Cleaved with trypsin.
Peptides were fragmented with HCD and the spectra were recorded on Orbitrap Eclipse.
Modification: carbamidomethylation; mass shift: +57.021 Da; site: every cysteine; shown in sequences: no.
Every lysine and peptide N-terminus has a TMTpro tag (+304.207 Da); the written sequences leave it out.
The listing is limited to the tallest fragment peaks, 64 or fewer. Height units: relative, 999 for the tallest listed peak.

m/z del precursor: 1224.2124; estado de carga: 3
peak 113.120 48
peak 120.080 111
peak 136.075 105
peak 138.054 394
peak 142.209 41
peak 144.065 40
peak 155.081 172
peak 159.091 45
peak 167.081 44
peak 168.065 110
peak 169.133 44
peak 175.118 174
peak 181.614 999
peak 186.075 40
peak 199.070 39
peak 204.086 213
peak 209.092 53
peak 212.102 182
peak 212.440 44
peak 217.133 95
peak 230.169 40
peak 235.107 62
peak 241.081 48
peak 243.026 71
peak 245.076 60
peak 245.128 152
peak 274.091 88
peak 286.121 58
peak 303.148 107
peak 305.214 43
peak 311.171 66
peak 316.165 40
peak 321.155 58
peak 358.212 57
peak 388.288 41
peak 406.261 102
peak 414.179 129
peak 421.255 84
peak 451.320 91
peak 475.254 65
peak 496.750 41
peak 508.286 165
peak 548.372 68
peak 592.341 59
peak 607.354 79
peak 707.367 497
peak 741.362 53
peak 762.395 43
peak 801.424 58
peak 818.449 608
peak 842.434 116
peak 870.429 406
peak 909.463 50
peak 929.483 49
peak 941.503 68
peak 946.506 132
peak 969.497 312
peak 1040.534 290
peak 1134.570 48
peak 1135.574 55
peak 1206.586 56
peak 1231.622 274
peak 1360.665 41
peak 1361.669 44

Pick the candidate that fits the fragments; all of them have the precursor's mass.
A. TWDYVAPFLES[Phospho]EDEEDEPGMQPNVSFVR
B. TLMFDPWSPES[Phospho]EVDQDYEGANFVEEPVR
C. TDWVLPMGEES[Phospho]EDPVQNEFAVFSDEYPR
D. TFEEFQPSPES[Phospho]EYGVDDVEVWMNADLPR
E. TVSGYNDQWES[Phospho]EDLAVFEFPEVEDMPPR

A, peptide TWDYVAPFLES[Phospho]EDEEDEPGMQPNVSFVR. Per candidate, the matched b and y ions number 15 for A, 2 for B, 3 for C, 2 for D and 2 for E.

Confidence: near certain, 99%
Assigned peaks: [(818.449, "y_7"), (707.367, "b_3"), (870.429, "b_4"), (969.497, "b_5"), (1040.534, "b_6"), (1231.622, "y_11"), (212.102, "internal PN"), (175.118, "y_1"), (155.081, "internal PG"), (508.286, "y_4"), (245.128, "internal PF"), (946.506, "y_8"), (414.179, "internal PGMQ"), (842.434, "a_4"), (120.080, "imm F"), (136.075, "imm Y"), (406.261, "b_1"), (217.133, "internal PF-CO"), (421.255, "y_3"), (607.354, "y_5"), (941.503, "a_5"), (311.171, "internal PNV"), (235.107, "internal SF"), (245.076, "internal ED"), (592.341, "b_2"), (286.121, "internal PGM"), (801.424, "y_7-NH3"), (358.212, "internal PFL"), (1135.574, "y_10 isotope"), (929.483, "y_8-NH3"), (1134.570, "y_10"), (159.091, "imm W"), (1361.669, "y_12 isotope"), (305.214, "cleaved tag"), (1360.665, "y_12"), (316.165, "internal APF")]